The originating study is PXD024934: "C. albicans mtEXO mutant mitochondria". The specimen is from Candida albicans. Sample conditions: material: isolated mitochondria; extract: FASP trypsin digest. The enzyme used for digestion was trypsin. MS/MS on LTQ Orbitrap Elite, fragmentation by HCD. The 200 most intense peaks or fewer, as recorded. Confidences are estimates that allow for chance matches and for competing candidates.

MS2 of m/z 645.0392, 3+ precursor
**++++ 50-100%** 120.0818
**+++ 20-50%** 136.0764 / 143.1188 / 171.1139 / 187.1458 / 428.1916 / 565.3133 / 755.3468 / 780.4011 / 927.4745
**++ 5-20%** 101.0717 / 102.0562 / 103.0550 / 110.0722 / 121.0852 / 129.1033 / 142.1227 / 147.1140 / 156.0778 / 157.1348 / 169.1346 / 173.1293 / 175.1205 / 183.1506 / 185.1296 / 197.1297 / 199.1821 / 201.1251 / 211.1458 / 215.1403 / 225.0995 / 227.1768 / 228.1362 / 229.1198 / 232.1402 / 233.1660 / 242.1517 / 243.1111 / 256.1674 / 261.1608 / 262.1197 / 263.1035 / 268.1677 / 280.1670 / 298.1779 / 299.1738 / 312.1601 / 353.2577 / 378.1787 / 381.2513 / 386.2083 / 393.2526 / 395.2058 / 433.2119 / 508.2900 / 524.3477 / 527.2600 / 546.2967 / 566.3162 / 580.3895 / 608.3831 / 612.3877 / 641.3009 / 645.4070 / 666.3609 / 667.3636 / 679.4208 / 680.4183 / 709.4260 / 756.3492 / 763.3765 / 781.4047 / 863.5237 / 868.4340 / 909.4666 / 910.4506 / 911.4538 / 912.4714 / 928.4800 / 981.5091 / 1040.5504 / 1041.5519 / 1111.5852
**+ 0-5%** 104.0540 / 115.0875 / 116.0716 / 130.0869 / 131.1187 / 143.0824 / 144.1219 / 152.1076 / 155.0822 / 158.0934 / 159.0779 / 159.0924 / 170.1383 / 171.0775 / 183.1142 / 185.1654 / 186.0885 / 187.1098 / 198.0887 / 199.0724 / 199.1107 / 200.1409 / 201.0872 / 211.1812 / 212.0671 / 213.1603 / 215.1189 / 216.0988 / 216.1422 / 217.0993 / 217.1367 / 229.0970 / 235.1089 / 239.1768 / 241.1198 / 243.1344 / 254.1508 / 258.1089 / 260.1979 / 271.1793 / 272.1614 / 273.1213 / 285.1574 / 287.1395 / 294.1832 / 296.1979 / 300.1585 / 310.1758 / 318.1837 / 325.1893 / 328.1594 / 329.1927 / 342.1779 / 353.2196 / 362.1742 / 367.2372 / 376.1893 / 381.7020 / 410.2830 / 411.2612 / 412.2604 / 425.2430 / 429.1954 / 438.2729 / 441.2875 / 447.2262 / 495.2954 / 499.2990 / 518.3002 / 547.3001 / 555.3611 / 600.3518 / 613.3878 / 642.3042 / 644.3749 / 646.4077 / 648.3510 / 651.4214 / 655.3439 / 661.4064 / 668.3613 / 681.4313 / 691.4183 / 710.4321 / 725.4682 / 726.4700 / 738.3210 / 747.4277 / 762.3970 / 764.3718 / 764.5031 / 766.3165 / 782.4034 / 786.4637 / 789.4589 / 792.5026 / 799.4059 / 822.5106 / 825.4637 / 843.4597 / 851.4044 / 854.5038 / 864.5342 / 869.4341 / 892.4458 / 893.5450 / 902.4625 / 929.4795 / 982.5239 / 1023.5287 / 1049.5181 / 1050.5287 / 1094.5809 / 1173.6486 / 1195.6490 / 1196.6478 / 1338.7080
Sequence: ITPLGLGGLALFNTGLYGR, probability 99%
Formula: C90H145N23O24
Bonds covered: 13 of 18
Protein match: Altered inheritance of mitochondria protein 19, mitochondrial (CAALFM_CR06820WA, A0A1D8PTC9)
Organism: Candida albicans
Neutral mass: 1932.096 Da
Peak annotations: y1 175.1205; y2 232.1402; y3 395.2058; y4 508.2900; y5 565.3133; y6 666.3609; y7 780.4011; y8 927.4745; y9 1040.5504; y10 1111.5852; y13 1338.7080; b2 215.1403; b8 709.4260; b9 822.5106; b10 893.5450; y1-17 158.0934; y2-17 215.1189; y3-17 378.1787; y6-18 648.3510; y7-18 762.3970; y7-17 763.3765; y7-18^2 381.7020; y8-18 909.4666; y8-17 910.4506; y9-17 1023.5287; y10-17 1094.5809; b2-18 197.1297; b3-18 294.1832; b8-18 691.4183; a2 187.1458; a8 681.4313; int GLG 228.1362; int GLA 242.1517; int TGL-18 254.1508; int PLG 268.1677; int TGL 272.1614; int NTG 273.1213; int GLGG 285.1574; int GGLA 299.1738; int PLGL 381.2513; int NTGL 386.2083; int PLGLG 438.2729; int PLGLGG 495.2954; immonium F 120.0818; immonium Y 136.0764; immonium F iso1 121.0852; b2 iso1 216.1422; y5 iso1 566.3162; y6 iso1 667.3636; y6 iso2 668.3613; b8 iso1 710.4321; y7 iso1 781.4047; y7 iso2 782.4034; y8-17 iso1 911.4538; y8 iso1 928.4800; y8 iso2 929.4795; y9 iso1 1041.5519